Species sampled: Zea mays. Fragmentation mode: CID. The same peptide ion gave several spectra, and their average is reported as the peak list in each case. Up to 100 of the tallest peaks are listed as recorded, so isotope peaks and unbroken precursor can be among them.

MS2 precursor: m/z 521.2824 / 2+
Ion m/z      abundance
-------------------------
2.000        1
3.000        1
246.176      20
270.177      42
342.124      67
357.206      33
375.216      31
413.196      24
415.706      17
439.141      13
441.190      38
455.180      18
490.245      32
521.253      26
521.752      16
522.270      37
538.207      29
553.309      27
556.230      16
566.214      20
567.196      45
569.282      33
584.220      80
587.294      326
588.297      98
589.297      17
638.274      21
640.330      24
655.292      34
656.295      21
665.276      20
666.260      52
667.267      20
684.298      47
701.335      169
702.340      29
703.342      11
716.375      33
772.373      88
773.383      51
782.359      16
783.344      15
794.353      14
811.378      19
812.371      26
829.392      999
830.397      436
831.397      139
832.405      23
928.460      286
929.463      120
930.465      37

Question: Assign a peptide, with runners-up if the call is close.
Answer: IVGANPDEVK
Match confidence: 99%
Other possibilities: none found

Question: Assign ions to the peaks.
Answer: 246.18 [y2], 375.22 [y3], 490.25 [y4], 587.29 [y5], 701.34 [y6], 772.37 [y7], 829.39 [y8], 928.46 [y9], 270.18 [b3], 357.21 [y3-H2O], 569.28 [y5-H2O], 811.38 [y8-H2O], 812.37 [y8-NH3], 342.12 [PDE internal], 441.19 [PDEV internal], 588.30 [y5 13C], 589.30 [y5 13C2], 702.34 [y6 13C], 703.34 [y6 13C2], 773.38 [y7 13C], 830.40 [y8 13C], 831.40 [y8 13C2], 832.41 [y8 13C3], 929.46 [y9 13C], 930.47 [y9 13C2]

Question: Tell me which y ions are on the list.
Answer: y2, y3, y4, y5, y6, y7, y8 and y9.

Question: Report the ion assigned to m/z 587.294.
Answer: m/z 587.294 is labelled y5, which refers to the last 5 residues (PDEVK), charge 1+.

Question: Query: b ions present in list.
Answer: b3.